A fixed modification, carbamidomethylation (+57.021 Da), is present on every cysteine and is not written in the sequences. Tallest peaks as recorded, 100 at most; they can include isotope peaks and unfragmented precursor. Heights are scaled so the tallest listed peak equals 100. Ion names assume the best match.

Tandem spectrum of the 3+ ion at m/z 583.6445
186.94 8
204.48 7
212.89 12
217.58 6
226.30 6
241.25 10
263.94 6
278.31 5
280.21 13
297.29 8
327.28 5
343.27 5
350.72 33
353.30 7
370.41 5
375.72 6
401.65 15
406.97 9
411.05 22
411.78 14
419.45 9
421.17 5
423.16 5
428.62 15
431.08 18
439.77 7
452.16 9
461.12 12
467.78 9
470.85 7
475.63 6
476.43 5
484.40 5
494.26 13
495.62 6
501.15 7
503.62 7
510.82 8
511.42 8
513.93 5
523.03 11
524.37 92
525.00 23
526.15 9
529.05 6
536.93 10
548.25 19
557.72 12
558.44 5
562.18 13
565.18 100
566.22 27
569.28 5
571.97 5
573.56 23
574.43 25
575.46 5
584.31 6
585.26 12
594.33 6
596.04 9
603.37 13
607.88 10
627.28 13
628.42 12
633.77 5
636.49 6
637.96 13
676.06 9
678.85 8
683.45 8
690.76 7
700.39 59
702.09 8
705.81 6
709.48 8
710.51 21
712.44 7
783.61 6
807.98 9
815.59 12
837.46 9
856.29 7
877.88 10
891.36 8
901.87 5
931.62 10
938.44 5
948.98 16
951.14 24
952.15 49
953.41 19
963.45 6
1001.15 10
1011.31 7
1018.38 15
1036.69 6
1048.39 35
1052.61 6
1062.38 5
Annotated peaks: [(297.29, "b5 2+"), (327.28, "y3-H2O"), (350.72, "y6 2+"), (428.62, "y8 2+"), (513.93, "y10 2+"), (525.00, "b10 2+"), (573.56, "b11 2+"), (603.37, "y5"), (637.96, "b12 2+"), (683.45, "y6-NH3"), (700.39, "y6"), (1048.39, "b10")]
Candidate: GKIM(+15.99)FEVAGVPEEVAR picked at isotope +1, 99%
Modifications: oxidation on M4
Chemical formula: C77H126N20O24S
Calculated mass: 1746.8975 Da
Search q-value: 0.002
Source protein: Large ribosomal subunit protein uL16 (rplP, A0A2T5IP78)
Residues: 100-115
Protein's organism: Trichococcus patagoniensis

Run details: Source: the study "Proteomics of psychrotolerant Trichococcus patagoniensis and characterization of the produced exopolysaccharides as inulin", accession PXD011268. This sample is of Trichococcus patagoniensis origin. The sample: strain: DSM 18806T; material: cells; treatment: growth at 30 °C; extract: French press lysate, in-gel tryptic digest; fraction: gel slice d. The enzyme used for digestion was trypsin. The instrument was LTQ Orbitrap, and the fragmentation method was CID. Fragment tolerance: 0.5 m/z.